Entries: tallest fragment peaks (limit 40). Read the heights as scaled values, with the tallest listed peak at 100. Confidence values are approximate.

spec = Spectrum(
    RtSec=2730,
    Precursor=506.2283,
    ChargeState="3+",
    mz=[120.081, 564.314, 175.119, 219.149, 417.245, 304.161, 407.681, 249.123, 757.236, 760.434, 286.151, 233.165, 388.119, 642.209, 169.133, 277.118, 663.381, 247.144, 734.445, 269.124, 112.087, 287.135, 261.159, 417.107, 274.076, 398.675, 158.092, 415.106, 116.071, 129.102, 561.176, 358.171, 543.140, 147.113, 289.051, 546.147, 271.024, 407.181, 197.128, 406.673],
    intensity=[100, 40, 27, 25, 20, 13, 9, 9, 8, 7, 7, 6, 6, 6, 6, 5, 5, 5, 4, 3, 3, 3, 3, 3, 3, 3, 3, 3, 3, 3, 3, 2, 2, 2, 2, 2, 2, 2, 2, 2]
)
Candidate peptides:
1) VFNEVDPVFLER, carrying an iron(III) ion in place of three protons (+52.911 Da) at an undetermined site	0.90
Source protein: Fe-S oxidoreductase (COPRO5265_1239, B5Y9U8)
Location: 66-77
Protein's organism: Coprothermobacter proteolyticus
Peak assignments: immonium R-NH3 (112.087) | immonium F (120.081) | y1-NH3 (158.092) | int. PV-CO (169.133) | y1 (175.119) | int. PV (197.128) | a2 (219.149) | int. FL-CO (233.165) | b2 (247.144) | int. FL (261.159) | y2-H2O (286.151) | y2-NH3 (287.135) | y2 (304.161) | y3 (417.245) | b4 (543.140) | y4 (564.314) | b5 (642.209) | y5 (663.381) | b6 (757.236) | y6 (760.434)

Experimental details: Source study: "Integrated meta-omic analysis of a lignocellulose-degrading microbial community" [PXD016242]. Digestion enzyme: trypsin. Data were collected with HCD fragmentation on Q Exactive.